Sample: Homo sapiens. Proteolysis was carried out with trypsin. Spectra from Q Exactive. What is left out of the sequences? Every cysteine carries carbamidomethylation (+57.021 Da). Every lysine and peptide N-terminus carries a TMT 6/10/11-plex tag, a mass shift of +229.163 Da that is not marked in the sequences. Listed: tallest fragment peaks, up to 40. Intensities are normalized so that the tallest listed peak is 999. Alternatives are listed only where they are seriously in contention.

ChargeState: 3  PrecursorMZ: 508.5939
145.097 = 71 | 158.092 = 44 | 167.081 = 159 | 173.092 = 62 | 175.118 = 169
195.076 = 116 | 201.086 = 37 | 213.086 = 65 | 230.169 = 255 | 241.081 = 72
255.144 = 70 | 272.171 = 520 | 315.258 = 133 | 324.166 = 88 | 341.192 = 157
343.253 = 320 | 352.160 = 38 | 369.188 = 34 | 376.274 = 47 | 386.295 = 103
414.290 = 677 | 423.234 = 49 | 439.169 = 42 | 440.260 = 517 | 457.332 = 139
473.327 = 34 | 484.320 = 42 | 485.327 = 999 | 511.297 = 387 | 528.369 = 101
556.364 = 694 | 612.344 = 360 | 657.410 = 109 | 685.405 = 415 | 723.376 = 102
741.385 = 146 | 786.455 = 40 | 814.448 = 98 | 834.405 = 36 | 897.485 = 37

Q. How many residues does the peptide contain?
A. It has 12 residues.

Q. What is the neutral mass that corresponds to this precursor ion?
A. Using (m/z − 1.00728) × 3, the mass is 1522.760 Da.

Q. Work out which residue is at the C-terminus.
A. Arginine (R).

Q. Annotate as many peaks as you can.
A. {"145.097": "internal-TA-CO", "158.092": "y1-NH3", "173.092": "internal-TA", "175.118": "y1", "201.086": "internal-AE", "230.169": "whole tag", "255.144": "y2-NH3", "272.171": "y2", "315.258": "a1", "341.192": "y3-H3PO4", "343.253": "b1", "386.295": "a2", "414.290": "b2", "439.169": "y3", "440.260": "y4-H3PO4", "457.332": "a3", "485.327": "b3", "511.297": "y5-H3PO4", "528.369": "a4", "556.364": "b4", "612.344": "y6-H3PO4", "657.410": "a5", "685.405": "b5", "741.385": "y7-H3PO4", "786.455": "a6", "814.448": "b6", "897.485": "b7-H2O"}

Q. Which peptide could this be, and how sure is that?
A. LAAAEETAVS(ph)PR (confidence 99%)

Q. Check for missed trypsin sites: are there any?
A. No missed sites.

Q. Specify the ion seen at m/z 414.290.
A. That peak, m/z 414.290, is b2: the first 2 residues (LA), charge 1+.